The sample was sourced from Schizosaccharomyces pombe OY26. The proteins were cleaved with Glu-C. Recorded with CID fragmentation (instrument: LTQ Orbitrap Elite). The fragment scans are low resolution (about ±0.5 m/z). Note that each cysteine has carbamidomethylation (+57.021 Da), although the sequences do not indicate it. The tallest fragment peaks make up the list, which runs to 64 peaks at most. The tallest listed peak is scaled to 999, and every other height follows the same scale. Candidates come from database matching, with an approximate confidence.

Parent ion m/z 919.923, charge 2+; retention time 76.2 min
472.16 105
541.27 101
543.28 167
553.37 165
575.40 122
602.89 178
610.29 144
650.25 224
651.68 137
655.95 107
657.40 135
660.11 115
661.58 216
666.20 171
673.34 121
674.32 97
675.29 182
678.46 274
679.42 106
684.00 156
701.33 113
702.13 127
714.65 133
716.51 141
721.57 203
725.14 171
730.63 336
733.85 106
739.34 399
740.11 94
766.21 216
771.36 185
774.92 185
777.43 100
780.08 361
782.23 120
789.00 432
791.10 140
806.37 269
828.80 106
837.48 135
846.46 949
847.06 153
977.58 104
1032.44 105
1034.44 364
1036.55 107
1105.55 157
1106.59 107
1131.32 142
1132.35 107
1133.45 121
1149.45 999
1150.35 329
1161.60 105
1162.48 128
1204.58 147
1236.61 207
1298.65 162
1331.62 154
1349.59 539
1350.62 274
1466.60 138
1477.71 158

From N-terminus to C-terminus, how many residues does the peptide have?
Peptide length = 16 residues.

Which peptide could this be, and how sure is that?
1. (ac)-SENPAHKDLDSLQVDE (firm, 99%)

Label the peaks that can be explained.
y4-H2O+ 472.16
b5+ 541.27
a6+ 650.25
y13++ 733.85
b13++ 739.34
b14++ 789.00
b7+ 806.37
b15++ or y15-H2O++ 846.46
b9+ 1034.44
b10+ 1149.45
b10+ iso1 1150.35
y10+ 1161.60
b11+ 1236.61
y11+ 1298.65
b12-H2O+ 1331.62
b12+ 1349.59
b12+ iso1 1350.62
y13+ 1466.60
b13+ 1477.71

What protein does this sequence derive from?
Uncharacterized protein C354.04 (SPBC354.04, O43018), residues 2 to 17.